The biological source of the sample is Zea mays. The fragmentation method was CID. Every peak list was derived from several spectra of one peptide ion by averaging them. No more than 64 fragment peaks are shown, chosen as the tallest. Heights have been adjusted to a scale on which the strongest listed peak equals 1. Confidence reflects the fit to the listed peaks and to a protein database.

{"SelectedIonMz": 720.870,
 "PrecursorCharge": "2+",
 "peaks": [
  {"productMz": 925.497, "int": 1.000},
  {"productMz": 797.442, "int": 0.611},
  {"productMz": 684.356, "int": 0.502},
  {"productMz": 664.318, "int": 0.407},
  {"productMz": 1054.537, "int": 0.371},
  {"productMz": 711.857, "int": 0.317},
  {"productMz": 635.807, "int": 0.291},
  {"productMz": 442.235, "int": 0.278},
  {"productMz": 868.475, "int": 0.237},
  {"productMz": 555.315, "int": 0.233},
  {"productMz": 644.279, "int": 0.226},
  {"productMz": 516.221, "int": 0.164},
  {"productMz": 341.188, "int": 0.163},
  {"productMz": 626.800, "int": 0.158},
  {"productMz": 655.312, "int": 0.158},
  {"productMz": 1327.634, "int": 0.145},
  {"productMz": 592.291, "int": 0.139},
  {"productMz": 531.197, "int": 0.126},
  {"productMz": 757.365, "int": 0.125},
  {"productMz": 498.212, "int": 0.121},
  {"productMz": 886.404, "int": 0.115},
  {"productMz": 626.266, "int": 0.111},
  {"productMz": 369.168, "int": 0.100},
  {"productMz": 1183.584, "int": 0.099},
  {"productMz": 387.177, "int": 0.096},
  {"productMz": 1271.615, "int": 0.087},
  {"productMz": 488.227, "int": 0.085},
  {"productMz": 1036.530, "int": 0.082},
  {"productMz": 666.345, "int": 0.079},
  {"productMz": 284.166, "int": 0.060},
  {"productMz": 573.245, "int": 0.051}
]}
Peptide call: IGSEEGALELTGHK, 0.99
Mods: none | Elemental formula: C61H101N17O23
Peak annotations: y2 284.166, y3 341.188, y4 442.235, y5 555.315, y6 684.356, y7 797.442, y8 868.475, y9 925.497, y10 1054.537, y11 1183.584, y11^2 592.291, y12^2 635.807, y13 1327.634, y13^2 664.318, b4 387.177, b5 516.221, b6 573.245, b7 644.279, b8 757.365, b9 886.404, y6-H2O 666.345, y10-H2O 1036.530, y12-H2O^2 626.800, y13-H2O^2 655.312, b4-H2O 369.168, b5-H2O 498.212, b7-H2O 626.266, a5 488.227, parent-H2O^2 711.857